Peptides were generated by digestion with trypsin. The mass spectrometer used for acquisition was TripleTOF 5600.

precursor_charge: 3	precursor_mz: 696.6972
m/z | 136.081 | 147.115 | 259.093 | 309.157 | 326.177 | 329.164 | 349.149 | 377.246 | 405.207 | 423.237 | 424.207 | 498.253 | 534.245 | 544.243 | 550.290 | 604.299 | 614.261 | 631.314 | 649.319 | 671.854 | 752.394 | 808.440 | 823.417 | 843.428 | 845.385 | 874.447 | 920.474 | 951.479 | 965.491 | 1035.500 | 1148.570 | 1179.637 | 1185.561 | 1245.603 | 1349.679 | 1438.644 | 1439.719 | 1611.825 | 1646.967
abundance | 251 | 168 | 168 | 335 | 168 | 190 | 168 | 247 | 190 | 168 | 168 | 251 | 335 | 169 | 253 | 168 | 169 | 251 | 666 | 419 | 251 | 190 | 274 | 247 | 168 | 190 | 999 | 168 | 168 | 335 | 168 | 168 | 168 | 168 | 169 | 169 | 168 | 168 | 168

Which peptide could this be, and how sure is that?
VSGPPPNPPPIDPASLEEFK - high, 99%

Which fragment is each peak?
147.115 = y1, 752.394 = y6, 823.417 = y7, 920.474 = y8, 1035.500 = y9, 1148.570 = y10, 671.854 = y12^2, 1439.719 = y13, 874.447 = y16^2, 951.479 = y18^2, 649.319 = b7, 843.428 = b9, 405.207 = y3-18, 534.245 = y4-18, 631.314 = b7-18, 259.093 = internal EE, 309.157 = internal PPN, 498.253 = internal PASLE

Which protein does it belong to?
Plasmalemma vesicle-associated protein (Plvap, Q91VC4), residues 399 to 418.

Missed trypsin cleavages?
No site was missed.